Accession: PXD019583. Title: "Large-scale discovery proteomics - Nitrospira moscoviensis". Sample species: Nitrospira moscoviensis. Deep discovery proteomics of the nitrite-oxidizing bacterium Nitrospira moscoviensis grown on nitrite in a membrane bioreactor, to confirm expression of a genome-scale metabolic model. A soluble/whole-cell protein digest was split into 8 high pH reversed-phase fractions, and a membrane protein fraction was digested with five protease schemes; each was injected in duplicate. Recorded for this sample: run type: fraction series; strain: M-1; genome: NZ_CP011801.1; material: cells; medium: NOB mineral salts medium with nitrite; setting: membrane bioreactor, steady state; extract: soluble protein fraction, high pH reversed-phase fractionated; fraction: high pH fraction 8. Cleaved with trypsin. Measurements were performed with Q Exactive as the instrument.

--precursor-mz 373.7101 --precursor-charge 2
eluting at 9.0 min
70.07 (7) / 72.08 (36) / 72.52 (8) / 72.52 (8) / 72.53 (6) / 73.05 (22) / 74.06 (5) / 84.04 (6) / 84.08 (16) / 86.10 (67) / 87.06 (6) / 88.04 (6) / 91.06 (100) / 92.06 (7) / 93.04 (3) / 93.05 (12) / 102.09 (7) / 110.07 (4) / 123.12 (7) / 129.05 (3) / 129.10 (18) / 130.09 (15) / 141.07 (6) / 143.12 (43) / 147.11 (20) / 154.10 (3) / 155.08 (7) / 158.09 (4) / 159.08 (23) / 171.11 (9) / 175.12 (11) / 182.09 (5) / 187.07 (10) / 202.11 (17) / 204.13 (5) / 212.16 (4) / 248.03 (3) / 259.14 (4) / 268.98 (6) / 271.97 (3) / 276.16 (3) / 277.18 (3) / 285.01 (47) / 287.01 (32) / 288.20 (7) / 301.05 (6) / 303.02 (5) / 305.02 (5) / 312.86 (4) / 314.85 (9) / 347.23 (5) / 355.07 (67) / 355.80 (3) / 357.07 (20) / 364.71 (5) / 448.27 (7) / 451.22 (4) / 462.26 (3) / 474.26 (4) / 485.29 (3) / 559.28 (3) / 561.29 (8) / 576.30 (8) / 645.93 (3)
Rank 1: GLNSVTR (90%)
Formula: C30H55N11O11; Precursor error: -3.5 ppm; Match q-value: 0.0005; From protein: Putative Sugar transporter of the major facilitator superfamily (NITMOv2_3251, A0A0K2GFB6); Taxon: Nitrospira moscoviensis; Observed mass: 745.406 Da; Residues whose order the peaks leave open: G1-L2, S4-V5
Marked peaks: 72.08 imm. V | 74.06 imm. T | 86.10 imm. L/I | 87.06 imm. N | 143.12 a(2) | 158.09 y(1)-NH3 | 171.11 b(2) | 175.12 y(1) | 259.14 y(2)-NH3 | 276.16 y(2) | 462.26 y(4) | 559.28 y(5)-NH3 | 576.30 y(5)